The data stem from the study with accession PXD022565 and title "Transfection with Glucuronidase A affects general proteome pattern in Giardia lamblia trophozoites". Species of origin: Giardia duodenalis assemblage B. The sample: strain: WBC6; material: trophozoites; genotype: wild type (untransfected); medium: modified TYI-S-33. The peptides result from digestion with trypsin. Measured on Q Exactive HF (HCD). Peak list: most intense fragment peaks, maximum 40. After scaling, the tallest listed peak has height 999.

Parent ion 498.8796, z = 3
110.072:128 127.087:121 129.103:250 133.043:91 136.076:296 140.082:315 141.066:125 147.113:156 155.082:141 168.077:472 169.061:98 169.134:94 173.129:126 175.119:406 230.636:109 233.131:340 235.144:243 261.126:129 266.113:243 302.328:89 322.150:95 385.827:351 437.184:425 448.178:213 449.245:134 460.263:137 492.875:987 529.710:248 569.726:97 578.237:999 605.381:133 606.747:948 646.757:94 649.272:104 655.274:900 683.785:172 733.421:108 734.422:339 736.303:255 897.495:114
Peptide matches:
1. QGPGPYC(cam)C(cam)DRER [near certain, 99%]
Modifications: carbamidomethylation on C7 and carbamidomethylation on C8
Elemental formula: C59H91N21O21S2
Theoretical neutral mass: 1493.6140 Da
Error: +2.0 ppm
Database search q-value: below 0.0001
Precursor neutral mass: 1493.617 Da
Annotation:
y8++	578.237
precursor-H2O+++	492.875
y9++	606.747
y10++	655.274
b2-H2O+	168.077
y10+++	437.184
y1+	175.119
int PY-CO	233.131
Imm-Y	136.076
y7++	529.710
b3-NH3+	266.113
y6++	448.178
y11++	683.785
int GP	155.082
y3+	460.263
int PY	261.126
int GP-CO	127.087
y3++	230.636
b2-NH3+	169.061
y8-NH3++	569.726
b4-H2O+	322.150
y10-NH3++	646.757
Imm-C(cam)	133.043